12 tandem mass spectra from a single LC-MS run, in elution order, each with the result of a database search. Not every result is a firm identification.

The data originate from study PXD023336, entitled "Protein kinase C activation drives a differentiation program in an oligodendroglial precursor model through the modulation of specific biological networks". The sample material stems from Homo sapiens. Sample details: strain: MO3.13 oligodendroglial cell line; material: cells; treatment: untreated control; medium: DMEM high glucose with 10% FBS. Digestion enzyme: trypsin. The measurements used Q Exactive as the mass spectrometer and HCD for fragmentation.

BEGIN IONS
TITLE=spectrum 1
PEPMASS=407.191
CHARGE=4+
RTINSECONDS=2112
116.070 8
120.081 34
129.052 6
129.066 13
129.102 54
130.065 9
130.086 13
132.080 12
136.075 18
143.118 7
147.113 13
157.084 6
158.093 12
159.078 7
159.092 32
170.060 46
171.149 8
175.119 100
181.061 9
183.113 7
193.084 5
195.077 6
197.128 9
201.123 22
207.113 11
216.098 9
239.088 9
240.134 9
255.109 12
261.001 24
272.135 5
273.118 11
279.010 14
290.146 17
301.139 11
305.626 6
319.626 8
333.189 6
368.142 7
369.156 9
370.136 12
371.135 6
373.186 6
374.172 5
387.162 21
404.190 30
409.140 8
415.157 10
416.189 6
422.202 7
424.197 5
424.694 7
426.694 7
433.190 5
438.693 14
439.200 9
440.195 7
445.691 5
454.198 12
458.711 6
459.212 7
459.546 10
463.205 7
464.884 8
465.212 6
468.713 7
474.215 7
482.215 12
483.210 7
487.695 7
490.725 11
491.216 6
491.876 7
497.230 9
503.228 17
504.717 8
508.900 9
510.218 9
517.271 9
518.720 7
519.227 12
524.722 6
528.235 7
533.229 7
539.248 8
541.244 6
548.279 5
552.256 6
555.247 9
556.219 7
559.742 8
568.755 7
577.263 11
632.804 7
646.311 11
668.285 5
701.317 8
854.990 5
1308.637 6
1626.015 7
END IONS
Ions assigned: 158.093 [y_1-NH3]; 175.119 [y_1]; 216.098 [b_2]; 272.135 [y_2-H2O]; 273.118 [y_2-NH3]; 290.146 [y_2]; 387.162 [y_3-NH3]; 404.190 [y_3]; 409.140 [int E[+37.9469]LQ]; 426.694 [b_7++]; 482.215 [b_8-NH3++]; 490.725 [b_8++]; 508.900 [y_12+++]; 517.271 [y_4]; 518.720 [y_8-H2O++]; 555.247 [b_9++]; 568.755 [y_9-NH3++]; 577.263 [y_9++]; 632.804 [y_10-NH3++]; 646.311 [y_5]
Putative IDs:
1) TNEKVELQELNDR, carrying a calcium ion in place of two protons (+37.947 Da) at an undetermined site | fairly high, 90%

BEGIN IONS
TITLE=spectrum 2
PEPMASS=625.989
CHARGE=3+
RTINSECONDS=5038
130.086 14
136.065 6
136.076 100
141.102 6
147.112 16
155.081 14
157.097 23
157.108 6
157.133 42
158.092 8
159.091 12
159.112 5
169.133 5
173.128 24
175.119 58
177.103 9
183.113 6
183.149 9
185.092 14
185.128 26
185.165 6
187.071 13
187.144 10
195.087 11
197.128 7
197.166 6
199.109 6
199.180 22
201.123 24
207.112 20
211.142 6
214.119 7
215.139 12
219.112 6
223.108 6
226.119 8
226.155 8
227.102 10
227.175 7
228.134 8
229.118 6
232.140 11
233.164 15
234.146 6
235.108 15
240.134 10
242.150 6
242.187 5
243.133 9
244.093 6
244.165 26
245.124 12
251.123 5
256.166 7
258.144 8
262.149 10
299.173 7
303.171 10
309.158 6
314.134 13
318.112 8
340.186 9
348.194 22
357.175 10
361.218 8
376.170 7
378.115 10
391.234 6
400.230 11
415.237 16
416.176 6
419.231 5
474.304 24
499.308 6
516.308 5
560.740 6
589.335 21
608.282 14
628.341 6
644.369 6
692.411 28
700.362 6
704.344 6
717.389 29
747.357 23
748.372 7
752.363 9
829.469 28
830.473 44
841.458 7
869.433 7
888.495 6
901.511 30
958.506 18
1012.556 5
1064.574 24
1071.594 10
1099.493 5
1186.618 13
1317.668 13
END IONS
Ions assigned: 141.102 [b_3-H2O++]; 157.108 [y_1-H2O]; 158.092 [y_1-NH3]; 175.119 [y_1]; 242.187 [b_2]; 415.237 [y_7++]; 692.411 [y_6]; 829.469 [y_7]; 958.506 [y_8]; 1071.594 [y_9]; 1186.618 [y_10]; 1317.668 [y_11]
Putative IDs:
1) LKGEMMDLQ[+0.9840]HGSLFLR | high, 99%
Mods: deamidation on Q9 | Calculated mass: 1874.9383 Da | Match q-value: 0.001 | Source protein: L-lactate dehydrogenase A chain (LDHA, P00338)

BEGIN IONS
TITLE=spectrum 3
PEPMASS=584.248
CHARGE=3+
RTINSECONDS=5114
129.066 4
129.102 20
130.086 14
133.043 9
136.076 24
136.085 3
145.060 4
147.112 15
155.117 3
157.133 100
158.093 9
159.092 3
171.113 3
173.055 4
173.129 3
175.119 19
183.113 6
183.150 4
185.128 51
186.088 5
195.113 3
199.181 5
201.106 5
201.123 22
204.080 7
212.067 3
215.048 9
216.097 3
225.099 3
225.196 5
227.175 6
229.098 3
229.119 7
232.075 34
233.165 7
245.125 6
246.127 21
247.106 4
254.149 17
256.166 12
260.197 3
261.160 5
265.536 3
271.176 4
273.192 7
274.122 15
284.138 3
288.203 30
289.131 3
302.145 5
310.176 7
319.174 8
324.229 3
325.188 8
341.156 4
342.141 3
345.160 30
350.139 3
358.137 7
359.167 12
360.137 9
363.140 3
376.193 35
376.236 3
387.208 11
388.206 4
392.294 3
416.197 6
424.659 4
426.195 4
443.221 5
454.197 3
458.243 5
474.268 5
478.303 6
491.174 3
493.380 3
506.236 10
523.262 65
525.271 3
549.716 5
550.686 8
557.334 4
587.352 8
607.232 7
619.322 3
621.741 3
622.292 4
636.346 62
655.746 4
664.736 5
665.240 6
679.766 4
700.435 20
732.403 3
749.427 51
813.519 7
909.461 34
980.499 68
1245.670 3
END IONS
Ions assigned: 129.102 [y_1-H2O]; 130.086 [y_1-NH3]; 136.076 [imm(Y)]; 147.112 [y_1]; 201.123 [a_2]; 229.119 [b_2]; 310.176 [y_2]; 360.137 [b_6++]; 424.659 [b_7++]; 443.221 [y_7-H2O++]; 607.232 [b_10++]; 655.746 [b_11-H2O++]; 664.736 [b_11++]; 665.240 [b_11++ isotope]
Putative IDs:
1) DLISHDEMFSDIYK, carrying a calcium ion in place of two protons (+37.947 Da) at an undetermined site | low, 40%

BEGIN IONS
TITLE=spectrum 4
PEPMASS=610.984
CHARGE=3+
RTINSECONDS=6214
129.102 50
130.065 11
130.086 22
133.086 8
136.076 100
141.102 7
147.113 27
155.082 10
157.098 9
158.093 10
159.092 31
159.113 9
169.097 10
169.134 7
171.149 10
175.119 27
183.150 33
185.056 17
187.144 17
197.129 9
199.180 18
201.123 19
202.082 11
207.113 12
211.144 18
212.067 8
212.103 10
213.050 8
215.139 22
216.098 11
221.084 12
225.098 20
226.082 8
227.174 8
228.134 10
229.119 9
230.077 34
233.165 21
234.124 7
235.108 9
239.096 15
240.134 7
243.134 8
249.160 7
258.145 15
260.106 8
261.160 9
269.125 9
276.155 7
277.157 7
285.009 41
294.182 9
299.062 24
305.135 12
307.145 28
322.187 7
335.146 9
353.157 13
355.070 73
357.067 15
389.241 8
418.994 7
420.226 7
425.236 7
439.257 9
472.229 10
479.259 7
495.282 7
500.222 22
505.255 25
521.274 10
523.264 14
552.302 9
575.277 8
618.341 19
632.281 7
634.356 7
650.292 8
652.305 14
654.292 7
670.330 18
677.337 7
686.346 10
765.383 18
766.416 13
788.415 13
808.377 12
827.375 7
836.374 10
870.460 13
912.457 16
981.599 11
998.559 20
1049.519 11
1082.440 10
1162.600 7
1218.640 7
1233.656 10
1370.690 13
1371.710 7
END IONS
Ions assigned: no assignments
Putative IDs: no reliable match

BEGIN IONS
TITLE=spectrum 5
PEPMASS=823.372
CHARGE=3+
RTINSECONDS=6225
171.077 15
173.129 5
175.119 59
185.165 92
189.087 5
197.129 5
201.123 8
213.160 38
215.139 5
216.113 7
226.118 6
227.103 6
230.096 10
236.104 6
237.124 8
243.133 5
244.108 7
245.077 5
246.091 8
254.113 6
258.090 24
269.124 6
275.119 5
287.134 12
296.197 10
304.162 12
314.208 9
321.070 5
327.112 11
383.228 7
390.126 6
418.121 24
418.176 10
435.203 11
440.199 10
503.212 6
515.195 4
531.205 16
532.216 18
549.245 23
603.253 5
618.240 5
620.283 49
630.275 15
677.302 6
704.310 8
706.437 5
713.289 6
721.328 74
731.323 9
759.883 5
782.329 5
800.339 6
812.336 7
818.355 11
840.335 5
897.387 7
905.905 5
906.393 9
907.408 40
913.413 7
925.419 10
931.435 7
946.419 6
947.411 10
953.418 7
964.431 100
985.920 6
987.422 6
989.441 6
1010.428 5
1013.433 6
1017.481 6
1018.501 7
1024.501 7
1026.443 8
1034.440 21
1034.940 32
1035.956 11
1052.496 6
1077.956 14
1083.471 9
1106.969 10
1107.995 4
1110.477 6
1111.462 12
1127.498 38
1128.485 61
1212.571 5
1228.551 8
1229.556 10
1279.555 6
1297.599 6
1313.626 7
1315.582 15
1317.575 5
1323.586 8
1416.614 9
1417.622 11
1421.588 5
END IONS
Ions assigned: no assignments
Putative IDs: unidentified

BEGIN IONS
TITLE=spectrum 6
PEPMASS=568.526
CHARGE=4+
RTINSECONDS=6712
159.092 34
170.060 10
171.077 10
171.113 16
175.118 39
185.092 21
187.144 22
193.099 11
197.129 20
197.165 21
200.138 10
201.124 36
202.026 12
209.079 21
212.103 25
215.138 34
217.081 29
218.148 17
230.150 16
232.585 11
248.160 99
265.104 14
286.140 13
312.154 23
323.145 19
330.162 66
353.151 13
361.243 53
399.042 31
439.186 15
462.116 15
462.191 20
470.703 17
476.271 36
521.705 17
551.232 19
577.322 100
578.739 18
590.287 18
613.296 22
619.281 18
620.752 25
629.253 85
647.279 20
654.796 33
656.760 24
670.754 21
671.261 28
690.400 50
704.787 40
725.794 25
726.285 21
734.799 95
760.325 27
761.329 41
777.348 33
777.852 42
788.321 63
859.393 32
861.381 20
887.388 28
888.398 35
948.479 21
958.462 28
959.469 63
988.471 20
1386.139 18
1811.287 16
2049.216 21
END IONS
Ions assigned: 159.092 [imm(W)]; 230.150 [y_2-H2O]; 248.160 [y_2]; 286.140 [b_4-NH3++]; 312.154 [int LTD-H2O]; 330.162 [int LTD]; 361.243 [y_3]; 476.271 [y_4]; 521.705 [b_8++]; 577.322 [y_5]; 629.253 [b_11++]; 690.400 [y_6]; 725.794 [b_13-H2O++]; 726.285 [b_13-NH3++]; 734.799 [b_13++]
Putative IDs:
1) KIWC[+57.0215]FGPDGTGPNILTDITK + a calcium ion in place of two protons (+37.947 Da) (site open) | low, 40%

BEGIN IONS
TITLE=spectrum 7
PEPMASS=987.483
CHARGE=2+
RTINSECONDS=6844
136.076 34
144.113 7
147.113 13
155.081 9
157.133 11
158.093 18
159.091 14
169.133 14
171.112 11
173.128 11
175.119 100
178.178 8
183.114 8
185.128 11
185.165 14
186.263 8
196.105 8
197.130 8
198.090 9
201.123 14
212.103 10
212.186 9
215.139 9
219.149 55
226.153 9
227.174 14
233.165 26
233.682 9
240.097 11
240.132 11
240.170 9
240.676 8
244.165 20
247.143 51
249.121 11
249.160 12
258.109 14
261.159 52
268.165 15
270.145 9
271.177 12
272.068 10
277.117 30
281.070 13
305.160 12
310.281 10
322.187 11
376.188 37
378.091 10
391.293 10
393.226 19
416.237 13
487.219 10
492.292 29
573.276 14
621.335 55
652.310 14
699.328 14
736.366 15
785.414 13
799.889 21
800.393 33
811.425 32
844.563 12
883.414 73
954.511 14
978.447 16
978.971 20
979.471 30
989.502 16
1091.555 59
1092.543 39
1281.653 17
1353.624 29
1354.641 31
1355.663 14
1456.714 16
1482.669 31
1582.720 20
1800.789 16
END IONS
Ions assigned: 157.133 [int LA-CO]; 158.093 [y_1-NH3]; 171.112 [int VA]; 173.128 [int SL-CO]; 175.119 [y_1]; 183.114 [int SL-H2O]; 185.128 [int LA]; 201.123 [int SL]; 219.149 [a_2]; 247.143 [b_2]; 249.121 [int FE-CO]; 277.117 [int FE]; 305.160 [y_2-NH3]; 322.187 [y_2]; 376.188 [b_3]; 393.226 [y_3]; 492.292 [y_4]; 621.335 [y_5]; 736.366 [y_6]; 799.889 [y_14++]; 800.393 [y_14++ isotope]; 883.414 [b_8]; 978.971 [p-NH3++]; 979.471 [p-NH3++ isotope]; 1091.555 [y_9]; 1353.624 [b_12]; 1482.669 [b_13]
Putative IDs:
1) VFEVSLADLQNDEVAFR, carrying a sodium ion in place of a proton (+21.982 Da) at an undetermined site | fairly high, 90%
Source protein: Small ribosomal subunit protein eS1 (RPS3A, P61247)

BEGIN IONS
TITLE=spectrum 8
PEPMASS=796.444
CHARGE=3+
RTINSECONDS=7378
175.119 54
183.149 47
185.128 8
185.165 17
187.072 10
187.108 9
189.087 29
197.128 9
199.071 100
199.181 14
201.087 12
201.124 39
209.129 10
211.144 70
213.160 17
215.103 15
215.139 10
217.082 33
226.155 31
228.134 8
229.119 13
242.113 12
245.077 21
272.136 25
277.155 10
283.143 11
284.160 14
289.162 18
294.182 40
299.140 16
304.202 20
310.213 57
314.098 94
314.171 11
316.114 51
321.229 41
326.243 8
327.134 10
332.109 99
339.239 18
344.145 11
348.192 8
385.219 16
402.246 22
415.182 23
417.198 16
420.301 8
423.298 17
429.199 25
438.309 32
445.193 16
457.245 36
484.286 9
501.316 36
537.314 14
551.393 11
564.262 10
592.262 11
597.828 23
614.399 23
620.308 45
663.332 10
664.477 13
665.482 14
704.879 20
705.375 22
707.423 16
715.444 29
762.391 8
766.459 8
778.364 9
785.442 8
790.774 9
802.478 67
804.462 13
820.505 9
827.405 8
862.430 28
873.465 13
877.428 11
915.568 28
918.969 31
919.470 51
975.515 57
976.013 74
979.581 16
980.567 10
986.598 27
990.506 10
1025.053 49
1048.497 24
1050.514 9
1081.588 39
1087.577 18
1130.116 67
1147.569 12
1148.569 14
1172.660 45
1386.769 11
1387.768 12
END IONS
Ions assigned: 175.119 [y_1]; 209.129 [b_2-NH3]; 211.144 [b_4-NH3++]; 226.155 [b_2]; 272.136 [y_2-NH3]; 289.162 [y_2]; 310.213 [int PLV]; 314.171 [int IAE]; 316.114 [int AED]; 321.229 [b_3-H2O]; 326.243 [int LVI]; 339.239 [b_3]; 344.145 [int EDV]; 385.219 [y_3-NH3]; 402.246 [y_3]; 415.182 [int AEDV]; 420.301 [b_4-H2O]; 423.298 [int PLVI]; 429.199 [int IAED]; 438.309 [b_4]; 484.286 [y_4-NH3]; 501.316 [y_4]; 551.393 [b_5]; 597.828 [y_11++]; 614.399 [y_5]; 664.477 [b_6]; 704.879 [y_13++]; 705.375 [y_13++ isotope]; 715.444 [y_6]; 762.391 [y_14++]; 790.774 [p-NH3+++]; 802.478 [y_7]; 862.430 [y_16++]; 915.568 [y_8]; 918.969 [y_17++]; 919.470 [y_17++ isotope]; 975.515 [y_18++]; 976.013 [y_18++ isotope]; 979.581 [b_9]; 986.598 [y_9]; 1025.053 [y_19++]; 1081.588 [y_20++]; 1130.116 [y_21++]
Putative IDs:
1) KPLVIIAEDVDGEALSTLVLNR + a sodium ion in place of a proton (+21.982 Da) (site open) | fairly high, 90%
Source protein: 60 kDa heat shock protein, mitochondrial (HSPD1, P10809)

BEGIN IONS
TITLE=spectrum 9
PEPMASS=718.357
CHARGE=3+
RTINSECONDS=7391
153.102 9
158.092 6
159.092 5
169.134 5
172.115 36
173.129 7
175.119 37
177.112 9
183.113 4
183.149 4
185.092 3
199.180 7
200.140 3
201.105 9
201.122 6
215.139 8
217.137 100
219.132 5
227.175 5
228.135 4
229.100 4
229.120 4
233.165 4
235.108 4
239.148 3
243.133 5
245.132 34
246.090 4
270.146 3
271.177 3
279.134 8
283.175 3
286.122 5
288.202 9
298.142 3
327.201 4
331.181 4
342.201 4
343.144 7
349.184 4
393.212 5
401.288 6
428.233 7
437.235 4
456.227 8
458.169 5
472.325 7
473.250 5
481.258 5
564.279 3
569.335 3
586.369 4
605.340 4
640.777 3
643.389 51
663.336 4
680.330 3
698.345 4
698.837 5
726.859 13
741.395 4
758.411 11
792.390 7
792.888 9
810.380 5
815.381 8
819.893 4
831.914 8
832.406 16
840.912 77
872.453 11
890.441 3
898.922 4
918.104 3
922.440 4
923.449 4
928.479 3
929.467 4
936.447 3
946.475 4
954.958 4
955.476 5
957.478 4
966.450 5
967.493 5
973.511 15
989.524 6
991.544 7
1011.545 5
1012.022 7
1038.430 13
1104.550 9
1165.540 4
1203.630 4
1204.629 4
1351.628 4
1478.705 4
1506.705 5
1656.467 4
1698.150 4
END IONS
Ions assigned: no assignments
Putative IDs: unassigned

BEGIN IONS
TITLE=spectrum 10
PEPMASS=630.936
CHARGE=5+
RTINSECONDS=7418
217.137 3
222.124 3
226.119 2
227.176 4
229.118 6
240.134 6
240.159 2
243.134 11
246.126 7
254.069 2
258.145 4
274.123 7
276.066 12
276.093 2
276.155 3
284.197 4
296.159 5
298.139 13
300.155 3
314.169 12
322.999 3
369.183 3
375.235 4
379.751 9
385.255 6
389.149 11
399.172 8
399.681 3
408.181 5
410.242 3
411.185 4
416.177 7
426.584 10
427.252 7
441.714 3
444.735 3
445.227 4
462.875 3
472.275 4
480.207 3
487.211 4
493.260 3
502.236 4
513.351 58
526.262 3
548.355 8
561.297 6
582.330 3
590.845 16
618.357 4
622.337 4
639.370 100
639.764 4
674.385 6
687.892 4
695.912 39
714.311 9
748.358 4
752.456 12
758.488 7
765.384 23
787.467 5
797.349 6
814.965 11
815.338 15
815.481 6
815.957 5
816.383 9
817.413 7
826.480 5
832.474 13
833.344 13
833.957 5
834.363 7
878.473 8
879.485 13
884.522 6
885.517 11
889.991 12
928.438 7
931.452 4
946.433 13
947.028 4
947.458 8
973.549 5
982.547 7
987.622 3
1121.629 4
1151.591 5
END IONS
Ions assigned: 226.119 [b_2-H2O]; 227.176 [int LL]; 229.118 [int LD]; 243.134 [int LE]; 246.126 [int C[+57.0215]I-CO]; 274.123 [int C[+57.0215]I]; 276.066 [int DC[+57.0215]]; 296.159 [int PPT]; 300.155 [int ALD]; 314.169 [int LEA]; 385.255 [y_3]; 389.149 [int LDC[+57.0215]]; 408.181 [b_9-H2O++]; 416.177 [b_4]; 426.584 [y_11+++]; 427.252 [int LLEA]; 487.211 [b_5]; 502.236 [int LDC[+57.0215]I]; 513.351 [y_4]; 582.330 [y_10-NH3++]; 590.845 [y_10++]; 639.370 [y_11++]; 695.912 [y_12++]; 714.311 [b_8-H2O]; 752.456 [y_13++]; 826.480 [y_7]; 832.474 [y_14++]; 889.991 [y_15++]; 928.438 [b_10-H2O]
Putative IDs:
1) KDGN[+0.9840]ASGTTLLEALDC[+57.0215]ILPPTRPTDKPLR | fairly high, 85%
Mods: deamidation on N4 and carbamidomethylation on C16 | Calculated mass: 3149.6391 Da | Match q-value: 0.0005

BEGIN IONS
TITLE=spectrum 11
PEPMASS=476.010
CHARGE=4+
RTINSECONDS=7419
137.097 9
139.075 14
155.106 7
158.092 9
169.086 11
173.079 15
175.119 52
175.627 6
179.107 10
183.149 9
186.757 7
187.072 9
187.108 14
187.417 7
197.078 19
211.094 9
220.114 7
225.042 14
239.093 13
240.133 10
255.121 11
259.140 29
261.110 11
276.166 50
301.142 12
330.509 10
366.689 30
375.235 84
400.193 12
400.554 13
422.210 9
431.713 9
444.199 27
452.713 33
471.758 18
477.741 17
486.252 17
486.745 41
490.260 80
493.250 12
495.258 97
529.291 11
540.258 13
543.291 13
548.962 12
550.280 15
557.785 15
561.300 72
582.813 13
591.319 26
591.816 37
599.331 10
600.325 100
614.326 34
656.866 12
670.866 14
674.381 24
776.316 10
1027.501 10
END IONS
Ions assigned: 158.092 [y_1-NH3]; 175.119 [y_1]; 187.072 [int AD]; 259.140 [y_2-NH3]; 276.166 [y_2]; 375.235 [y_3]; 444.199 [b_9-NH3++]; 452.713 [b_9++]; 471.758 [p-NH3++++]; 490.260 [y_4]; 543.291 [y_5-H2O]; 557.785 [b_11++]; 561.300 [y_5]; 614.326 [b_12++]; 670.866 [b_13++]; 674.381 [y_6]
Putative IDs:
1) KEGGLGPLNIPLLADVTR plus a calcium ion in place of two protons (+37.947 Da), site not determined | low, 40%

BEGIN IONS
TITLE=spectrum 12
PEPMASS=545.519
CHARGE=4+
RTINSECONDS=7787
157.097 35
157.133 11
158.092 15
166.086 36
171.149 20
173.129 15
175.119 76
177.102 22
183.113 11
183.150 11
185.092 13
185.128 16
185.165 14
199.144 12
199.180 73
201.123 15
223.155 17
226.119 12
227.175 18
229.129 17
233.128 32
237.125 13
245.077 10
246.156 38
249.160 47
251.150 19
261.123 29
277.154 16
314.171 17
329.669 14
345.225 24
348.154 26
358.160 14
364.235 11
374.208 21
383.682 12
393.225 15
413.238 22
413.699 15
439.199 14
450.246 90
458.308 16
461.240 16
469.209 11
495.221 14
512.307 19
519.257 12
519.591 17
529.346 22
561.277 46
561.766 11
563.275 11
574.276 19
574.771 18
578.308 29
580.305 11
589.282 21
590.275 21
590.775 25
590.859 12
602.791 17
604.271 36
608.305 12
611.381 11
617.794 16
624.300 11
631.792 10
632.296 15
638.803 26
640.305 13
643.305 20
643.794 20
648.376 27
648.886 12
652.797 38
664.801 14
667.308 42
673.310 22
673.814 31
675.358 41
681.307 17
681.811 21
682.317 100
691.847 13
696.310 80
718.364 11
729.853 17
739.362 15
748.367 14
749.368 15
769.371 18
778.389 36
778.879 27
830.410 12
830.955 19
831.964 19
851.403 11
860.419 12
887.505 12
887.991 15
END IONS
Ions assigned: 157.097 [a_2]; 158.092 [y_1-NH3]; 175.119 [y_1]; 185.092 [b_2]; 229.129 [y_2-NH3]; 246.156 [y_2]; 329.669 [y_6-NH3++]; 348.154 [b_3]; 374.208 [int PYL]; 393.225 [y_3]; 450.246 [y_4]; 461.240 [b_4]; 469.209 [y_8-H2O++]; 561.277 [y_5-NH3]; 563.275 [y_10++]; 578.308 [y_5]; 624.300 [b_5]; 664.801 [y_12-NH3++]; 673.310 [y_12++]; 673.814 [y_12++ isotope]; 675.358 [y_6]; 729.853 [y_13++]; 769.371 [y_14-H2O++]; 778.389 [y_14++]; 851.403 [y_15-NH3++]
Putative IDs:
1) SPYLYPLYGLGELPQGFAR with a calcium ion in place of two protons (+37.947 Da) (unlocalised) | fairly high, 90%